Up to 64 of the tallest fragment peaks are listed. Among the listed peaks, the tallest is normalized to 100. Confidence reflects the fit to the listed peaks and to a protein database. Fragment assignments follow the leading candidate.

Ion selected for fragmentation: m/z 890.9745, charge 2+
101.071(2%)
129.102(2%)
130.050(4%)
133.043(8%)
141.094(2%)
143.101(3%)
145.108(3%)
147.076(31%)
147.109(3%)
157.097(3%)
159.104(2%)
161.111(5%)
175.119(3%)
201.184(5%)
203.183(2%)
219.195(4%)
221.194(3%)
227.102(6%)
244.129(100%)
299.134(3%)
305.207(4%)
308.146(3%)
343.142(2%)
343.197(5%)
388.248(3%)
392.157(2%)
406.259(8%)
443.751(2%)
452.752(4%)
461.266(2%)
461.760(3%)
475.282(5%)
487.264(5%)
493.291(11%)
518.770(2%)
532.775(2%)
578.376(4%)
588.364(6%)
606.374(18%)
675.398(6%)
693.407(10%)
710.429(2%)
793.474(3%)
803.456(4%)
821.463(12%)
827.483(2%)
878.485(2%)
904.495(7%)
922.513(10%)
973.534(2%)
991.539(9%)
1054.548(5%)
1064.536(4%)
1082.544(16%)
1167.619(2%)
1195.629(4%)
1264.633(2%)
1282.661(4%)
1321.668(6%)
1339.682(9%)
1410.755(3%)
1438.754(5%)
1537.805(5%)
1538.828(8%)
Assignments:
y2 244.13
y1 147.08
b3 606.37
b7 1082.54
b5 821.46
b2 493.29
b6 922.51
b4 693.41
b10 1339.68
b1 406.26
immonium C(cam) 133.04
b6-H2O 904.50
b10-H2O 1321.67
y2-NH3 227.10
b3-H2O 588.36
b4-H2O 675.40
b11 1438.75
a7 1054.55
b2-H2O 475.28
y3 343.20
b12 1537.81
b9 1282.66
b5-H2O 803.46
a3 578.38
y1-NH3 130.05
b7-H2O 1064.54
b8 1195.63
a5 793.47
internal GV 157.10
a11 1410.76
immonium Q 101.07
internal GV-CO 129.10
Shortlist:
* [iTRAQ8plex]-TSISQTC[Carbamidomethyl]ISGVVPQ [near certain]
PTMs: an iTRAQ 8-plex tag on the N-terminus and carbamidomethylation on C7
Formula: C68[13C]7H129N20[15N]O26S
Matched intensity: 76%
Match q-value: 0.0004
Neutral mass: 1779.934 Da
Residues the ladder does not order: none

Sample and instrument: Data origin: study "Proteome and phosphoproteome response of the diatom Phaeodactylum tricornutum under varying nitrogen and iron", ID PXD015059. Sample: Phaeodactylum tricornutum. Sample details: material: cells. Proteins were cut into peptides with trypsin. Acquired on LTQ Orbitrap Velos.